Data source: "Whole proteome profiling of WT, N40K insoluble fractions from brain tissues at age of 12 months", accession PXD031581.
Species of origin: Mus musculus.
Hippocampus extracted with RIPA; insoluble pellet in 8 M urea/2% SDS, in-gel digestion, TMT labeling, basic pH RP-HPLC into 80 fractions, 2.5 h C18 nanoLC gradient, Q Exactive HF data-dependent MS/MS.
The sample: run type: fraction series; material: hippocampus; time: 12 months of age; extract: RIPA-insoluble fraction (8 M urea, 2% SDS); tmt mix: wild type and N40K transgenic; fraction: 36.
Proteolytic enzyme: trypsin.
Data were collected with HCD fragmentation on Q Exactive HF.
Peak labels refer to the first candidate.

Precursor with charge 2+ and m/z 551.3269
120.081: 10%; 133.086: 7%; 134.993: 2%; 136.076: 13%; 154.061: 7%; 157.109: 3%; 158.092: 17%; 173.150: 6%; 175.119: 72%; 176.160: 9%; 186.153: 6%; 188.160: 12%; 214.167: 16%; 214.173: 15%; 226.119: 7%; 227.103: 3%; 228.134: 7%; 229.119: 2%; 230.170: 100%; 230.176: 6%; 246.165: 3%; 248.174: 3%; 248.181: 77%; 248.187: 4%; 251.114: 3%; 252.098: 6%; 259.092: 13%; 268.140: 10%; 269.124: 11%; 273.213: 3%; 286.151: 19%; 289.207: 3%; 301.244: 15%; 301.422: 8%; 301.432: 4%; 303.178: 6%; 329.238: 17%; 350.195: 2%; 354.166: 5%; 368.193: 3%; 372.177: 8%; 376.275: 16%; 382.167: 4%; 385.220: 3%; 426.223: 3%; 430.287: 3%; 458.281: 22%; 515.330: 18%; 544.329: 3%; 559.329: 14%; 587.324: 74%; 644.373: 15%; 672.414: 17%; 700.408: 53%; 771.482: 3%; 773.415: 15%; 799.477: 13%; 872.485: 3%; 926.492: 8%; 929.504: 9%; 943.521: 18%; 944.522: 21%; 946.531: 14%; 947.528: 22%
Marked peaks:
y1 175.12
y2 303.18
y4 515.33
y5 644.37
y6 773.42
b1 329.24
b2 458.28
b3 587.32
b4 700.41
b5 799.48
y1-H2O 157.11
y1-NH3 158.09
y2-NH3 286.15
y3-NH3 385.22
a1 301.24
a2 430.29
a3 559.33
a4 672.41
a5 771.48
int(VQ) 228.13
int(EE) 259.09
int(EEL-H2O) 354.17
int(EEL) 372.18
whole tag 230.17
Top candidate: (tmt)-VEELVQR
Confidence: confident, 99%
Modifications: a TMT 6/10/11-plex tag on the N-terminus; Chemical formula: C45[13C]4H85N12[15N]O15; Monoisotopic mass: 1100.6393 Da; Precursor error: -0.0 ppm; Matched intensity: 58%; Bond coverage: 6 of 6; Precursor neutral mass: 1100.639 Da; Order not shown by the fragments: none